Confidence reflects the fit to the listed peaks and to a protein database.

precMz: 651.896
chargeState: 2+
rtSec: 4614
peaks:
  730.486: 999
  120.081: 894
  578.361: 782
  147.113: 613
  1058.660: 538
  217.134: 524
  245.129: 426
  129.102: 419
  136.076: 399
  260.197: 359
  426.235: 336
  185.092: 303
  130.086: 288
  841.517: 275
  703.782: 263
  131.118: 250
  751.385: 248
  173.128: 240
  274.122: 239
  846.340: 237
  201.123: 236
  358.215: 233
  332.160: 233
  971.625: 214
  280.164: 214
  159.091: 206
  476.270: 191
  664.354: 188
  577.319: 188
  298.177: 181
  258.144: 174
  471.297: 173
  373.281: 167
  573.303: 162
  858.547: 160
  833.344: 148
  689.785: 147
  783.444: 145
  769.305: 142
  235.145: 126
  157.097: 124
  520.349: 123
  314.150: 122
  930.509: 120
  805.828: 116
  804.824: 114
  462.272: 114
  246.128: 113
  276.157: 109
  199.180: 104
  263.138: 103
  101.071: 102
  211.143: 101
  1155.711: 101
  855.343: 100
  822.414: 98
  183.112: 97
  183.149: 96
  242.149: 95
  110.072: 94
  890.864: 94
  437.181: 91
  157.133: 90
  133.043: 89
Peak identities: 147.113 y1, 260.197 y2, 373.281 y3, 520.349 y4, 730.486 y6, 858.547 y7, 971.625 y8, 1058.660 y9, 1155.711 y10, 578.361 y10^2, 245.129 b2, 332.160 b3, 573.303 b5, 783.444 b7, 930.509 b8, 129.102 y1-18, 130.086 y1-17, 841.517 y7-17, 314.150 b3-18, 217.134 a2, 157.097 int PS-28, 173.128 int SL-28, 183.112 int SL-18, 183.149 int PL-28, 185.092 int PS, 201.123 int SL, 211.143 int PL, 242.149 int LQ, 280.164 int PSL-18, 298.177 int PSL, 358.215 int PLF, 426.235 int PSLQ, 471.297 int PLFI, 101.071 immonium Q, 120.081 immonium F
Proposed peptide: FPSLQPLFILK, secure
Modified residues: none | Formula: C66H103N13O14 | Explained intensity: 69% | From protein: Prolactin regulatory element-binding protein (PSYICH_LOCUS8699, A0A9P0CVP8) | Measured neutral mass: 1301.777 Da

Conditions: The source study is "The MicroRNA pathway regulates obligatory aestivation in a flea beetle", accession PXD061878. The sample is from Psylliodes chrysocephalus. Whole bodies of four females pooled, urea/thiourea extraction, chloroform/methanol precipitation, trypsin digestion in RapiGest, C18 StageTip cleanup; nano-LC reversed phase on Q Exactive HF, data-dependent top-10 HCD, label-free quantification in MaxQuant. Cleaved with trypsin. Spectra were acquired by HCD fragmentation.